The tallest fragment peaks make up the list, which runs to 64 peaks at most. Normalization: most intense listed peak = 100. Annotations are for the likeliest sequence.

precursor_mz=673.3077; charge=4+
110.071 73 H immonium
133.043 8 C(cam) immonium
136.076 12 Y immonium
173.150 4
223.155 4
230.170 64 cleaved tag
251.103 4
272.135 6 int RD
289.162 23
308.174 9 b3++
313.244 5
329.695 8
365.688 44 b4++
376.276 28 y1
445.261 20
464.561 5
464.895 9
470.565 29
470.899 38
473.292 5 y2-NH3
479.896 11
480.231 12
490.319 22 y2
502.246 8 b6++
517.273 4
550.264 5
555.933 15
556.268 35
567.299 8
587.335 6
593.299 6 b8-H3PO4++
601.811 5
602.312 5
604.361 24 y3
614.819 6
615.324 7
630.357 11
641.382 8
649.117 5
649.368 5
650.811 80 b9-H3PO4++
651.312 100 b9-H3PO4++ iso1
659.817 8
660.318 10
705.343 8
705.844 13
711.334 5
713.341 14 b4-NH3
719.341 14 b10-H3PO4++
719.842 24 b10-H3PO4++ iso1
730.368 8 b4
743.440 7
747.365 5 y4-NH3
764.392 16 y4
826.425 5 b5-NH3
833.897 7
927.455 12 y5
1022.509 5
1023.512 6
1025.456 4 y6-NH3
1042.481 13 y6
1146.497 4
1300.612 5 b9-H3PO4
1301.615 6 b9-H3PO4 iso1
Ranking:
1) (+229.16)-NRDDIC(+57.02)LS(+79.97)DHIDYC(+57.02)NNK(+229.16) - 99%
PTMs: a TMT 6/10/11-plex tag on the N-terminus, carbamidomethylation on C6, phosphorylation on S8, carbamidomethylation on C14 and a TMT 6/10/11-plex tag on K17
Elemental formula: C102[13C]8H175N30[15N]2O40PS2
Precursor error: -0.5 ppm
Bond coverage: 9 of 16
Order not fixed by the main ion series: N1-D3, I5-C6, L7-I11

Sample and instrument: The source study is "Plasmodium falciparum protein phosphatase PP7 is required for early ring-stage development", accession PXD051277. The sample material stems from Plasmodium falciparum 3D7. Recorded for this sample: strain: 3D7 DiCre PP7-HA:loxP; material: schizonts (saponin-lysed parasite pellet); medium: RPMI 1640 with Albumax II in human erythrocytes; extract: SMOAC phosphopeptide enrichment, basic reversed-phase fractionation; tmt channels: vehicle (DMSO) vs rapamycin-induced PP7 disruption, 5 each; fraction: fraction 4. Digest: trypsin. Precursors were fragmented using HCD; instrument: Orbitrap Eclipse.